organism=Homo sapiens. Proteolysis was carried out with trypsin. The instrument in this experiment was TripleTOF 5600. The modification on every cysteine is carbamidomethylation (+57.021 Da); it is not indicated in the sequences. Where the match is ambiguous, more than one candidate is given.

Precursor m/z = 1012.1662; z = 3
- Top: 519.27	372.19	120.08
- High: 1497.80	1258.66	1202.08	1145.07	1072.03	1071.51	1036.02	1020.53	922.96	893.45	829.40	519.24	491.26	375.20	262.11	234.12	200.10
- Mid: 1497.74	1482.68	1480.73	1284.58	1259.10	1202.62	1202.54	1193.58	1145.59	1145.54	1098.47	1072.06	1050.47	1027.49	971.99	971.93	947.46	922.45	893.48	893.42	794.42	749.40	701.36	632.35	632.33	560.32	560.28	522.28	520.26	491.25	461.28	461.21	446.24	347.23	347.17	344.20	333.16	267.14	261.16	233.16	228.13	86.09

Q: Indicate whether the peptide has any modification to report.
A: Yes, this peptide has cyclisation to pyroglutamate on the N-terminus.

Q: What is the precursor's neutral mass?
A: Subtract 1.00728 from the m/z and multiply the result by 3: 3033.477 Da.

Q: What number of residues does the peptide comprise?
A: Number of residues: 25.

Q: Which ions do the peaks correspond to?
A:
- y3 +SIK, 347.23
- y9, 1020.53
- y13, 1497.80
- y13(2+), 749.40
- y14(2+) +C, 829.40
- y15(2+) +W, 922.45
- y16(2+) +V, 971.99
- y17(2+) +Q, 1036.02
- y18(2+) +A, 1071.51
- y19(2+) +F, 1145.07
- y20(2+) +N, 1202.08
- b3 +(pyro)-QLF, 372.19
- b4 +F, 519.27
- b5 +L, 632.35
- b7 +NF, 893.45
- b19(2+), 1202.54
- y13-NH3, 1480.73
- y17-NH3(2+), 1027.49
- b8-NH3, 947.46
- b19-H2O(2+), 1193.58
- a3, 344.20
- a4, 491.26
- NFA internal, 333.16
- FAQ internal, 347.17
- LNFA internal, 446.24
- NFAQ internal, 461.21
- imm L/I, 86.09
- imm F, 120.08

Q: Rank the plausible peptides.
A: (pyro)-QLFFLNFAQVWCGTYRPEYAVNSIK
P(correct): 99%